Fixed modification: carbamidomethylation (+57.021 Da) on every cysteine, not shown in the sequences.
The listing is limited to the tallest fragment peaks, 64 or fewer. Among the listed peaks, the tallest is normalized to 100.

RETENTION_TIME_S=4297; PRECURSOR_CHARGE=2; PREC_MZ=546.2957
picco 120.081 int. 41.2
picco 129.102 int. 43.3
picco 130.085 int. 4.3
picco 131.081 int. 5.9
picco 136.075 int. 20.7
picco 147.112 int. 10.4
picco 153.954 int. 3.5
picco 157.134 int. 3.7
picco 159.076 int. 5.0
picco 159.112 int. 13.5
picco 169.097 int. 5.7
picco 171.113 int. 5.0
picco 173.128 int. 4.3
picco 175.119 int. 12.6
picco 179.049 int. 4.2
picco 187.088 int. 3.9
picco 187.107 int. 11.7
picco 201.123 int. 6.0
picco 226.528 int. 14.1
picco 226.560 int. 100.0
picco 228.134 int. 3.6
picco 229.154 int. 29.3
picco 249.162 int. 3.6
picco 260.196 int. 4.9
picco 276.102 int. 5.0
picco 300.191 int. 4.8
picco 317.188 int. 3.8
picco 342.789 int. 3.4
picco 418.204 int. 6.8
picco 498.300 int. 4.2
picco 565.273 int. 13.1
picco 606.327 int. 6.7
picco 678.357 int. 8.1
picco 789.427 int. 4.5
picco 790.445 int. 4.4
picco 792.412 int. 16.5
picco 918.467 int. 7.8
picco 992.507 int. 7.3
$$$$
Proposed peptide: VSINIFGADR (prob. 0.50) or VSLNIFGADR (prob. 0.50)
Leucine and isoleucine cannot be told apart here.
Observed mass: 1090.577 Da
Fragment matches, taking the likeliest candidate: {"immonium F": 120.081, "a2": 159.112, "b2-H2O": 169.097, "y1": 175.119, "b2": 187.107, "b3": 300.191, "y4": 418.204, "y5": 565.273, "y6": 678.357, "y9": 992.507}

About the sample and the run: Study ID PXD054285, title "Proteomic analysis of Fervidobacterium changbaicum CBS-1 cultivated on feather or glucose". Sample species: Fervidobacterium changbaicum. The sample: strain: CBS-1; genome: CP026721. Cleavage enzyme: trypsin. The instrument was Orbitrap Exploris 480.